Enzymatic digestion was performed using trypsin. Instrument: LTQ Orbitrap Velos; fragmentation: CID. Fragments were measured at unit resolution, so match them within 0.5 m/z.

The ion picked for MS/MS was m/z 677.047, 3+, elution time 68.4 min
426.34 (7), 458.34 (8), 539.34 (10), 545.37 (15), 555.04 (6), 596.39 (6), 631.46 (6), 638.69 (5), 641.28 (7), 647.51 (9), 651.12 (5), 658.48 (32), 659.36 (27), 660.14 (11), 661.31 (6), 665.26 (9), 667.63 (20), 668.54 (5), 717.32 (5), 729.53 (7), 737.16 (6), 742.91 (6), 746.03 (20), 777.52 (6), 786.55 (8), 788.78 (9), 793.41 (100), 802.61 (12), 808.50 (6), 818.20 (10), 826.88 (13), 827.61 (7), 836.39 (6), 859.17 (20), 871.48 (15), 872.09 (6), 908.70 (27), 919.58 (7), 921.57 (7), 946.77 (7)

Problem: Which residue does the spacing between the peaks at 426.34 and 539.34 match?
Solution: Observed 113.00, residue mass 113.08, matched to leucine or isoleucine (L/I).

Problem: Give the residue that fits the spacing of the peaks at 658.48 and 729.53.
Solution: The residue matching the gap of 71.05 is alanine (A), residue mass 71.04.

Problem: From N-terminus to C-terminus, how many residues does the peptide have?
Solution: 21 amino acid residues.

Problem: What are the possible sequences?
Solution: NVVILGSSGSIGESALSVALR
How sure: firm, 99%

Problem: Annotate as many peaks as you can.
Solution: 426.34 is b4, 458.34 is y4, 539.34 is b5, 545.37 is y5, 596.39 is b6, 658.48 is y6, 729.53 is y7, 742.91 is b16 2+, 746.03 is y16 2+, 777.52 is b17-H2O 2+, 786.55 is b17 2+, 793.41 is y17-H2O 2+, 802.61 is y17 2+, 859.17 is y18 2+, 871.48 is b19 2+, 908.70 is y19 2+

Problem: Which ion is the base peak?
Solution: m/z 793.41 represents y17-H2O 2+, namely the last 17 residues (LGSSGSIGESALSVALR), charge 2+ after loss of water.

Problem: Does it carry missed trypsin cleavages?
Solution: No missed sites.

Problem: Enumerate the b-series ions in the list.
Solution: b4, b5, b6, b16, b17 and b19.